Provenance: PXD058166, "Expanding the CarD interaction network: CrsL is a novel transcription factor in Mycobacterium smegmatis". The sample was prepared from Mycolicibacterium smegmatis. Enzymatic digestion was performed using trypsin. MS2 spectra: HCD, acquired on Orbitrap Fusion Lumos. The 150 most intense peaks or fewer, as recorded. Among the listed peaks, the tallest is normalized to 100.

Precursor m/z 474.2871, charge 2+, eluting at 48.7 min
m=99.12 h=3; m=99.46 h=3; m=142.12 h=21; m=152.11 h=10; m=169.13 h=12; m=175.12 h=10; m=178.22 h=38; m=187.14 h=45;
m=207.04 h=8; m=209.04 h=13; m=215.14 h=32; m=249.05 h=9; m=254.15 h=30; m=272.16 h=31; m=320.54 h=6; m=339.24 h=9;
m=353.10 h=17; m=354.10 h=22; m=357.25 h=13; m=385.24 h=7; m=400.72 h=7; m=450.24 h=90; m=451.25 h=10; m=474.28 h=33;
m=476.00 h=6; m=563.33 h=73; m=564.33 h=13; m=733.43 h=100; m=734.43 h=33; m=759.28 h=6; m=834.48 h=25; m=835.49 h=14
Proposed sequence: LTGLLGAFR, 99%
Elemental formula: C44H74N12O11; Precursor error: -0.4 ppm; Share of listed intensity explained: 70%; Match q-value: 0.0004; Precursor neutral mass: 946.560 Da
Assignments:
733.43 → y7
450.24 → y4
563.33 → y5
187.14 → a2
734.43 → y7 M+1
215.14 → b2
272.16 → b3
254.15 → b3-H2O
834.48 → y8
835.49 → y8 M+1
564.33 → y5 M+1
357.25 → a4
175.12 → y1
451.25 → y4 M+1
385.24 → b4